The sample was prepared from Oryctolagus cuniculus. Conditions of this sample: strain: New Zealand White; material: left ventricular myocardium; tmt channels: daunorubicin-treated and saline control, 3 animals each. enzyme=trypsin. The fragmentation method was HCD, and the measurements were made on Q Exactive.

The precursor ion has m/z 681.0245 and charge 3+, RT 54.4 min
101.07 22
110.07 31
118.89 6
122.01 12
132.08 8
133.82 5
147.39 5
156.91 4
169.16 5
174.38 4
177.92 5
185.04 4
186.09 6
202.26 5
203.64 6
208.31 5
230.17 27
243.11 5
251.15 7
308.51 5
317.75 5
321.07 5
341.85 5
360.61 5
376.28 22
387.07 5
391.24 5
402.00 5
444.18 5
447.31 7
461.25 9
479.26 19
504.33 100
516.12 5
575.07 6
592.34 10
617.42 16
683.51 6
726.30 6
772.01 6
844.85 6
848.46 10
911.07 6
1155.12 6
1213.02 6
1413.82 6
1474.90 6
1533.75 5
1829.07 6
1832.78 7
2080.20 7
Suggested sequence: EIVHLQAGQC(+45.99)GNQIGAK(+229.16)
Confidence: 0.45
Alternatives: EIVHIQAGQC(+45.99)GNQIGAK(+229.16) - 0.45
These differ only by I and L, which have the same mass.
Assigned peaks (best match):
m/z 101.07: imm. Q
m/z 110.07: imm. H
m/z 186.09: int GQ
m/z 230.17: whole tag
m/z 243.11: int NQ
m/z 251.15: int HL
m/z 321.07: int C(+45.99)GN
m/z 376.28: y1+
m/z 447.31: y2+
m/z 461.25: b4-H2O+
m/z 479.26: b4+
m/z 504.33: y3+
m/z 592.34: b5+
m/z 617.42: y4+
m/z 848.46: b8+